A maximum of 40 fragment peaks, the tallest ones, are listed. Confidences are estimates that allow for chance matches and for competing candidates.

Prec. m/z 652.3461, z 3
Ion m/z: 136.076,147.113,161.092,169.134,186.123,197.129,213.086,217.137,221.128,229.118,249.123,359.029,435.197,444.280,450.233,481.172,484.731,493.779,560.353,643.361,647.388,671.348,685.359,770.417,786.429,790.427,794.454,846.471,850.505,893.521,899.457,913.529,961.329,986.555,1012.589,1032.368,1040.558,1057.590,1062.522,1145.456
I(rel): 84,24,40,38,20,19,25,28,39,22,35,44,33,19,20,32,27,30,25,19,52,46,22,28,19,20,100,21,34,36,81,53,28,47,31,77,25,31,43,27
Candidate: AGRSEAVVEYVFSGSRLK [90%]
Modified residues: none | Theoretical neutral mass: 1954.0272 Da | Error: -5.5 ppm | Intensity explained: 37% | Bonds covered: 8 of 17
Labelled peaks: Imm-Y = 136.076 | y1 = 147.113 | b9 2+ = 450.233 | y5 = 560.353 | y6 = 647.388 | b7 = 671.348 | b8 = 770.417 | y7 = 794.454 | y8 = 893.521 | b9 = 899.457 | b10 = 1062.522

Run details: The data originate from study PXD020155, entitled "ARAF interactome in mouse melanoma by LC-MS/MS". Species of origin: Mus musculus. NP40 lysis; anti-ARAF immunoprecipitation with protein-A magnetic beads; on-bead trypsin/LysC digestion; C18 StageTip desalting; nanoLC on a 50 cm C18 column; Q Exactive HF-X, data-dependent top-20 HCD, label-free. Sample conditions: strain: NRAS-mutated mouse melanoma cells; material: cultured melanoma cells; medium: HAM F-12 with 10% fetal bovine serum; extract: anti-ARAF immunoprecipitation, on-bead tryptic digest. The peptides come from proteins digested with trypsin. The spectra come from Q Exactive HF-X, and fragmentation was by HCD.